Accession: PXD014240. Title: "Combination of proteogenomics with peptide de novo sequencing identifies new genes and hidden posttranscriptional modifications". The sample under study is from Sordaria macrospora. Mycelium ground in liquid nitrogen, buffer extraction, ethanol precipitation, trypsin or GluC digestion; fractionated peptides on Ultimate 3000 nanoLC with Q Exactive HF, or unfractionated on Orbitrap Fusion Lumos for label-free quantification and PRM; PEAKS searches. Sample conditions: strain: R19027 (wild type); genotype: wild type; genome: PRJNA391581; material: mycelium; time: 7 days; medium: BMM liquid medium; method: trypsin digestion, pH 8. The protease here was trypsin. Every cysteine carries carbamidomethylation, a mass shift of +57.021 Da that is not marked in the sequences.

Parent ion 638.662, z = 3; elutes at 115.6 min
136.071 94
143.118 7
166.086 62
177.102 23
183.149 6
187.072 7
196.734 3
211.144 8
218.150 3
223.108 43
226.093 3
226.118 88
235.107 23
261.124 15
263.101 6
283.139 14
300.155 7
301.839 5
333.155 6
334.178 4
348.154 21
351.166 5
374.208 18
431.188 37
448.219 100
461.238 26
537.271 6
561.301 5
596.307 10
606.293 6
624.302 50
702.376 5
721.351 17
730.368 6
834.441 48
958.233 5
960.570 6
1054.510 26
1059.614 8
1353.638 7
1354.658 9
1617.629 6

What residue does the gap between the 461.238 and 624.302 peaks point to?
Gap of 163.064 observed, consistent with residue mass 163.063 for tyrosine (Y).

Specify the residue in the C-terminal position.
Phenylalanine, symbol F.

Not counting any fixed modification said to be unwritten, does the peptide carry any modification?
No reportable modification.

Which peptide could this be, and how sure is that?
SPYIYPLYGLGELPQGF, probability 99%

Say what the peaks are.
448.219 [y4]; 226.118 [int PQ]; 166.086 [y1]; 624.302 [b5]; 834.441 [b7]; 223.108 [y2]; 431.188 [y4-17]; 1054.510 [b9]; 461.238 [b4]; 348.154 [b3]; 374.208 [int PYI]; 721.351 [b6]; 261.124 [int PY]; 283.139 [int PQG]; 596.307 [a5]; 211.144 [int PL]; 300.155 [int LGE]; 187.072 [int GE]; 606.293 [b5-18]; 183.149 [int PL-28]; 333.155 [y3-18]; 537.271 [int PYIY]; 351.166 [y3]; 561.301 [y5]; 334.178 [int LYG]

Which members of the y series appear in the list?
y1, y2, y3, y4 and y5.

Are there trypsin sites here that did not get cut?
There are none.